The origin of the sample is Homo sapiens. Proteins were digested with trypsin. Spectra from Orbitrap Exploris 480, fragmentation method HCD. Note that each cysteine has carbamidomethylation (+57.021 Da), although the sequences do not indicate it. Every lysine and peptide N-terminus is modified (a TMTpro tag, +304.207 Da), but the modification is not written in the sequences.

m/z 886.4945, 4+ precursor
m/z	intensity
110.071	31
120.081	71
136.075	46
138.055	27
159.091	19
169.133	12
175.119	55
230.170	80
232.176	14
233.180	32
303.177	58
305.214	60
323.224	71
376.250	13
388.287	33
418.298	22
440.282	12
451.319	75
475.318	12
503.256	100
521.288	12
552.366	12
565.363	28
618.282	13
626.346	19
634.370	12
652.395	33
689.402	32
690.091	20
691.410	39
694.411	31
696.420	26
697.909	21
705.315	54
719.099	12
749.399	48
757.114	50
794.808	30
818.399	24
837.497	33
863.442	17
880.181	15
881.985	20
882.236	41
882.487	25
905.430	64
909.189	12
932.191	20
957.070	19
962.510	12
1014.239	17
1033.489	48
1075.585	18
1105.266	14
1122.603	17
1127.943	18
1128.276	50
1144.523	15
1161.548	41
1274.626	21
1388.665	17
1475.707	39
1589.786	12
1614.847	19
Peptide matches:
1) SEIDNVKKQISNLQQSISDAEQR - 99%
Mods: only the fixed ones
Mass error: -0.9 ppm
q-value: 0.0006
Organism: Homo sapiens
Order not fixed by the main ion series: S1-E2, K8-Q9, A20-E21
Interpreted peaks: 175.119 -> y1, 303.177 -> y2, 503.256 -> y4, 618.282 -> y5, 705.315 -> y6, 818.399 -> y7, 905.430 -> y8, 1033.489 -> y9, 1161.548 -> y10, 1274.626 -> y11, 1388.665 -> y12, 1475.707 -> y13, 932.191 -> y19^3+, 521.288 -> b2, 634.370 -> b3, 749.399 -> b4, 863.442 -> b5, 962.510 -> b6, 697.909 -> b7^2+, 652.395 -> b9^3+, 690.091 -> b10^3+, 719.099 -> b11^3+, 757.114 -> b12^3+, 794.808 -> b13^3+, 837.497 -> b14^3+, 880.181 -> b15^3+, 909.189 -> b16^3+, 1014.239 -> b19^3+, 1144.523 -> y10-NH3, 689.402 -> b7-NH3^2+, 881.985 -> parent-H2O^4+, 882.236 -> parent-NH3^4+, 305.214 -> whole tag, 882.487 -> parent-NH3^4+ isotope